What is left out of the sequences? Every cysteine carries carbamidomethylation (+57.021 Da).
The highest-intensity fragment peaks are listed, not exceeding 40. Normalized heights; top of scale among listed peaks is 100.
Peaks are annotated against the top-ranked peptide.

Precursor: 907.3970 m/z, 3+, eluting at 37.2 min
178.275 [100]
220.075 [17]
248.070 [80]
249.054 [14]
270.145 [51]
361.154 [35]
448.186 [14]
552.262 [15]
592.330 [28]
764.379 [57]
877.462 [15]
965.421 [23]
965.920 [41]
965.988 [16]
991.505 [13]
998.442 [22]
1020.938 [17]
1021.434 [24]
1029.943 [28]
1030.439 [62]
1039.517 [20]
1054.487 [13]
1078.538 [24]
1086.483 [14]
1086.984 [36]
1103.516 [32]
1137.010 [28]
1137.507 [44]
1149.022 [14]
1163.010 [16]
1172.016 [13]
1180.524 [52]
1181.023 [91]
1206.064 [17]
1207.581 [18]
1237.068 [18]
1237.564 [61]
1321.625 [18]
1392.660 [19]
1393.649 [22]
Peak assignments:
a2	220.075
b2	248.070
b3	361.154
b4	448.186
y5	592.330
y7	764.379
y8	877.462
y18(2+)	965.421
y18(2+)+i	965.920
y9	991.505
y19-H2O(2+)	1020.938
y19-NH3(2+)	1021.434
y19(2+)	1029.943
y19(2+)+i	1030.439
y20-CH4SO(2+)	1054.487
y10	1078.538
y20(2+)	1086.483
y21(2+)	1137.010
y21(2+)+i	1137.507
y22-NH3(2+)	1172.016
y22(2+)	1180.524
y22(2+)+i	1181.023
y11	1207.581
y23(2+)	1237.068
y12	1321.625
y13	1392.660
Likeliest peptide: SCLSTIESESSM[+15.9949]ANESNIGDESTKK
Est. probability: 99%
Mods: oxidation on M12; Monoisotopic mass: 2719.1800 Da; Error: -4.0 ppm; Explained intensity: 65%; Backbone bonds with an ion: 14 of 24; Order taken from the database: S1-C2, S8-M12, G19-D20, E21-K25

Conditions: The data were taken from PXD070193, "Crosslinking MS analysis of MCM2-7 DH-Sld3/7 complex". Species: Saccharomyces cerevisiae. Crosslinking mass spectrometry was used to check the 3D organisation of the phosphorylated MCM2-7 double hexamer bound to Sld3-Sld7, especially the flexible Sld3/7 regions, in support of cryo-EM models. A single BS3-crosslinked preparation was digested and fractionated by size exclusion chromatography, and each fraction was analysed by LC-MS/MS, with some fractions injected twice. Digestion protease: trypsin. Spectra were acquired on Orbitrap Fusion Lumos.